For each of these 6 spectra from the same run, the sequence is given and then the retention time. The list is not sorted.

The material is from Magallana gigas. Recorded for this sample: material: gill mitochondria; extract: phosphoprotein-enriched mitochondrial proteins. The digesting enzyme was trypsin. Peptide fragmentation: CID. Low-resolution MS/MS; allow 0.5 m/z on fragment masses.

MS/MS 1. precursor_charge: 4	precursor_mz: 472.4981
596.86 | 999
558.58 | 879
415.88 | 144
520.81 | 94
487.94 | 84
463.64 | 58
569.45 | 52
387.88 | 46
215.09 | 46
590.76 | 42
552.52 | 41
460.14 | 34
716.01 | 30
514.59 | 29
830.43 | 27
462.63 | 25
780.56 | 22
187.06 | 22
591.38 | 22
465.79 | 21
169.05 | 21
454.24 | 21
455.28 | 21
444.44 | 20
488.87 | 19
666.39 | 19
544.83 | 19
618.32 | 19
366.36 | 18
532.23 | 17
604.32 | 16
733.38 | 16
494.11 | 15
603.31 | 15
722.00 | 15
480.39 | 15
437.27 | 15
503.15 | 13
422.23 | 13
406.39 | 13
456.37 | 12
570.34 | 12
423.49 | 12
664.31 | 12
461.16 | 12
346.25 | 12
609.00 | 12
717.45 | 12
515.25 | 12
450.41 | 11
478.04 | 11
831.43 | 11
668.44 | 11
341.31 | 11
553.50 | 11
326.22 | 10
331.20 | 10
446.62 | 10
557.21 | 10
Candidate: VDIEVDKEIDKAADQAK
Estimated probability: 99%
Peak annotations:
- 716.01: y13++
- 780.56: y14++
- 520.81: y14+++
- 558.58: y15+++
- 596.86: y16+++
- 215.09: b2
- 187.06: a2
Eluted at 75.5 min

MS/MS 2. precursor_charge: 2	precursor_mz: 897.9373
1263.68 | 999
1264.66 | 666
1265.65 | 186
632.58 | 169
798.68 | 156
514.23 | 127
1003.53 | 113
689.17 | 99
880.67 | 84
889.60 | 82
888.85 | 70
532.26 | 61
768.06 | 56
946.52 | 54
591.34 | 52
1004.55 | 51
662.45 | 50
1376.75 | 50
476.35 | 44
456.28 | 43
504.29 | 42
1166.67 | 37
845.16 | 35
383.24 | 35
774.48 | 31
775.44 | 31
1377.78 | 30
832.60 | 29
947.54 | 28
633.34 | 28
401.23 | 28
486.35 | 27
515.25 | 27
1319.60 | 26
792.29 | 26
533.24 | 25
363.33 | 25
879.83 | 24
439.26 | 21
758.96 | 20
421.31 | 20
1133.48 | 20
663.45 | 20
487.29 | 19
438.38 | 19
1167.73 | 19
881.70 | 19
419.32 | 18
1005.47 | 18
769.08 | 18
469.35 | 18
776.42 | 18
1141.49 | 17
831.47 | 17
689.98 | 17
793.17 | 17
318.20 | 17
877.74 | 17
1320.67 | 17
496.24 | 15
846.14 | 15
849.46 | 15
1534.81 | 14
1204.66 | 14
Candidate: MEGTLPYGGNLADLTSR
Estimated probability: 99%
Peak annotations:
- 363.33: y3
- 476.35: y4
- 591.34: y5
- 662.45: y6
- 946.52: y9
- 1003.53: y10
- 1166.67: y11
- 1263.68: y12
- 632.58: y12++
- 1376.75: y13
- 689.17: y13++
- 768.06: y15++
- 832.60: y16++
- 532.26: b5
- 792.29: b7
- 849.46: b8
- 1319.60: b13
- 758.96: y15-H2O++
- 401.23: b4-H2O
- 514.23: b5-H2O
- 774.48: b7-H2O
- 504.29: a5
- 533.24: b5 13C
- 663.45: y6 13C
- 793.17: b7 13C
- 947.54: y9 13C
- 1004.55: y10 13C
- 1167.73: y11 13C
- 1264.66: y12 13C
- 1320.67: b13 13C
- 1377.78: y13 13C
Eluted at 108.3 min

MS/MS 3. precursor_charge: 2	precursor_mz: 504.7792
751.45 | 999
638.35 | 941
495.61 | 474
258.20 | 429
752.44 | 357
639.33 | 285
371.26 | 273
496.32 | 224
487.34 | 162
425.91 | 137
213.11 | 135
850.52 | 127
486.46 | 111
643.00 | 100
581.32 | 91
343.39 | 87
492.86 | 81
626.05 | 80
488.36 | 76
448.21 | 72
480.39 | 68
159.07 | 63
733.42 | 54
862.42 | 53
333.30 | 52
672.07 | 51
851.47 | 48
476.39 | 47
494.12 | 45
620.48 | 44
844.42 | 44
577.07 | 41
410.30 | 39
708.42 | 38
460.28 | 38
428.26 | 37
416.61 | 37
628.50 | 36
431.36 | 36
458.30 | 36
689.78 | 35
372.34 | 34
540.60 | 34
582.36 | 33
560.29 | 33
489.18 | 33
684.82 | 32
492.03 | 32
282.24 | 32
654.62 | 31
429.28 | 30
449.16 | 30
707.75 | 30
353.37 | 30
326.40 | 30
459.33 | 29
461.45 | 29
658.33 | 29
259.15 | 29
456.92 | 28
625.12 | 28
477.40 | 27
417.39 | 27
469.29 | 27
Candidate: TGVLGTFWK
Estimated probability: 99%
Peak annotations:
- 333.30: y2
- 480.39: y3
- 581.32: y4
- 638.35: y5
- 751.45: y6
- 850.52: y7
- 425.91: y7++
- 258.20: b3
- 371.26: b4
- 428.26: b5
- 862.42: b8
- 733.42: y6-H2O
- 410.30: b5-H2O
- 658.33: b7-H2O
- 844.42: b8-H2O
- 495.61: parent-H2O++
- 372.34: b4 13C
- 582.36: y4 13C
- 639.33: y5 13C
- 752.44: y6 13C
- 851.47: y7 13C
Eluted at 100.9 min

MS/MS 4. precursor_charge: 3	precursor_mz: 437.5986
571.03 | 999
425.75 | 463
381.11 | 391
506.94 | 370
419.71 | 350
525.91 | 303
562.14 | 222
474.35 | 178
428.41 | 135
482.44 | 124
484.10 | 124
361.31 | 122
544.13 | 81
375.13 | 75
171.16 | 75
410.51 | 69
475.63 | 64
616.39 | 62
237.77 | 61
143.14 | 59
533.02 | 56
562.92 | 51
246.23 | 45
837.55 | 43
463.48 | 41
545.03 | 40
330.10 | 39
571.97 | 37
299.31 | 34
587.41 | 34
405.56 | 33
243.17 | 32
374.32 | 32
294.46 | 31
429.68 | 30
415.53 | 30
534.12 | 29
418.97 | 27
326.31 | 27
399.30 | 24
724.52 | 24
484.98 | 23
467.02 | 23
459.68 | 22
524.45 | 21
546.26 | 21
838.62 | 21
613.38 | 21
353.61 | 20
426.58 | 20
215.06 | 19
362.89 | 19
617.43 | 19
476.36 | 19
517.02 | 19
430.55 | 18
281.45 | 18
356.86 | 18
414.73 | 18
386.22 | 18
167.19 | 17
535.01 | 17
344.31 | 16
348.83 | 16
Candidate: GLQSKPLLIDAR
Estimated probability: 99%
Peak annotations:
- 246.23: y2
- 361.31: y3
- 474.35: y4
- 587.41: y5
- 399.30: y7++
- 463.48: y8++
- 506.94: y9++
- 571.03: y10++
- 381.11: y10+++
- 171.16: b2
- 299.31: b3
- 386.22: b4
- 724.52: b7
- 837.55: b8
- 419.71: b8++
- 562.14: y10-H2O++
- 143.14: a2
- 838.62: b8 13C
Eluted at 54.3 min

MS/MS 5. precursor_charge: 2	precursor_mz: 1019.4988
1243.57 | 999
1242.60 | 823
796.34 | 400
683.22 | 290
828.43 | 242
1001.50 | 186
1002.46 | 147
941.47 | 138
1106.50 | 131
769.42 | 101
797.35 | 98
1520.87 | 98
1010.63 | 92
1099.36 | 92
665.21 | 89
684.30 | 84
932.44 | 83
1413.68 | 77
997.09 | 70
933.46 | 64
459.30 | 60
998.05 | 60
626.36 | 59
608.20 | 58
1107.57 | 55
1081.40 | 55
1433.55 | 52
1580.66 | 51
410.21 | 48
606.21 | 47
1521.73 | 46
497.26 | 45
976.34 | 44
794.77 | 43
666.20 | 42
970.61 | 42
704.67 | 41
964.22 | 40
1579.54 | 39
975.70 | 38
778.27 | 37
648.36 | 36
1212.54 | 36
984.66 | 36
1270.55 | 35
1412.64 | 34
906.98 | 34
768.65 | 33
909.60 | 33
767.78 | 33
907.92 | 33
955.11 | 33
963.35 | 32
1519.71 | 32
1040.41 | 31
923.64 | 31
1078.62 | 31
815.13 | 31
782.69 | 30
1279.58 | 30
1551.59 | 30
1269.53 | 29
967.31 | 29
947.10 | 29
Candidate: [Gln->pyro-Glu]-QLGQSEGIPNVYYFGPSAK
Estimated probability: 99%
Peak annotations:
- 459.30: y5
- 606.21: y6
- 769.42: y7
- 932.44: y8
- 1242.60: y11
- 1412.64: y13
- 410.21: b4
- 497.26: b5
- 626.36: b6
- 683.22: b7
- 796.34: b8
- 1106.50: b11
- 1269.53: b12
- 608.20: b6-H2O
- 665.21: b7-H2O
- 778.27: b8-H2O
- 1078.62: a11
- 1010.63: parent-H2O++
- 684.30: b7 13C
- 797.35: b8 13C
- 933.46: y8 13C
- 1107.57: b11 13C
Eluted at 135.1 min

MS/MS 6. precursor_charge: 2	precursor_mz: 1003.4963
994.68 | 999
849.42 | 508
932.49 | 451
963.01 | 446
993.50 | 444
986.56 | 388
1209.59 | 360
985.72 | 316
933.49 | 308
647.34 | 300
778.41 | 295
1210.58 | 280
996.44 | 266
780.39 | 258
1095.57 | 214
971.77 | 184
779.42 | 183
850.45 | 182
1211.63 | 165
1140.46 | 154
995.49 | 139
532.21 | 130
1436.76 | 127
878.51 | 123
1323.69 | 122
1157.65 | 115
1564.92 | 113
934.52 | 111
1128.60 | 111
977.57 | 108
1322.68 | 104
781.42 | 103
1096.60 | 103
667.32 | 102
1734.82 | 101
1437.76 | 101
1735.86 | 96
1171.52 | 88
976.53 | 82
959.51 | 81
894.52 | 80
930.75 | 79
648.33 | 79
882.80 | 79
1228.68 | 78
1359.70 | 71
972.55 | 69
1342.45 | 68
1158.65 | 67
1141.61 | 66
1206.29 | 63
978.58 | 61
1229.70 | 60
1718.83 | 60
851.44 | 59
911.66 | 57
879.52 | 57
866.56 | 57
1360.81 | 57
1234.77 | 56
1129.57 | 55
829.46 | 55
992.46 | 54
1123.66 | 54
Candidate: QLAEQNLNVFAMDM[Oxidation]IPR
Estimated probability: 99%
Peak annotations:
- 532.21: y4
- 647.34: y5
- 778.41: y6
- 849.42: y7
- 996.44: y8
- 1095.57: y9
- 1209.59: y10
- 1322.68: y11
- 1436.76: y12
- 1564.92: y13
- 882.80: y15++
- 911.66: b8
- 1157.65: b10
- 1228.68: b11
- 1359.70: b12
- 1734.82: b15
- 667.32: b6-NH3
- 780.39: b7-NH3
- 894.52: b8-NH3
- 992.46: b9-H2O
- 993.50: b9-NH3
- 994.68: parent-H2O++
- 648.33: y5 13C
- 781.42: b7-NH3 13C
- 850.45: y7 13C
- 1096.60: y9 13C
- 1158.65: b10 13C
- 1210.58: y10 13C
- 1229.70: b11 13C
- 1360.81: b12 13C
- 1437.76: y12 13C
- 1735.86: b15 13C
Eluted at 118.7 min